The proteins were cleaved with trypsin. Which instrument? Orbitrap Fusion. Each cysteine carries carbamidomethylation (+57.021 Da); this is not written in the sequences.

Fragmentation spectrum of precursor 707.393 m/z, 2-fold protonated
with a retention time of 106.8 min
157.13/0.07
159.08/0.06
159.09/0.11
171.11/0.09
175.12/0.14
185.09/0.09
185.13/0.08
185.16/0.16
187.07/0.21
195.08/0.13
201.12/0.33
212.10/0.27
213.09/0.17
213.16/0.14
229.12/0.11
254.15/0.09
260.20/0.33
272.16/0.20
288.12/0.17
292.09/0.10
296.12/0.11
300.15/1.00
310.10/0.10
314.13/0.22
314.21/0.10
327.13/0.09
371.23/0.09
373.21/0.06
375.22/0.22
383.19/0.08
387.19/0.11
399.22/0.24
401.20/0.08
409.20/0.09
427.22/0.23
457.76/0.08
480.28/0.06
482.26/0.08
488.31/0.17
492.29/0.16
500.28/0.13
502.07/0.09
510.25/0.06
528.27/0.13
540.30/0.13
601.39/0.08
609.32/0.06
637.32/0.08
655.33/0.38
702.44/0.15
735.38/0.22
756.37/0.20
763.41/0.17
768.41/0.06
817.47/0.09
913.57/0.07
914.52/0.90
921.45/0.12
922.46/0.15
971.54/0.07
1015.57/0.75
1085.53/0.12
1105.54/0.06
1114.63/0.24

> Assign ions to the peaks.
260.20	y2 +IK
375.22	y3 +D
488.31	y4 +I
601.39	y5 +L
702.44	y6 +T
817.47	y7 +D
914.52	y8 +P
457.76	y8^2
1015.57	y9 +T
1114.63	y10 +V
187.07	b2 +AD
300.15	b3 +I
399.22	b4 +V
500.28	b5 +T
482.26	b5-H2O
159.08	a2
272.16	a3
371.23	a4
185.09	PD-CO internal
185.16	IV-CO internal
201.12	VT internal
213.09	PD internal
213.16	IV internal
229.12	DI internal
296.12	TPD-H2O internal
314.13	TPD internal
314.21	IVT internal
427.22	PDTL internal
540.30	PDTLI internal
655.33	PDTLID internal

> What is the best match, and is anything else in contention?
ADIVTPDTLIDIK (firm, 99%)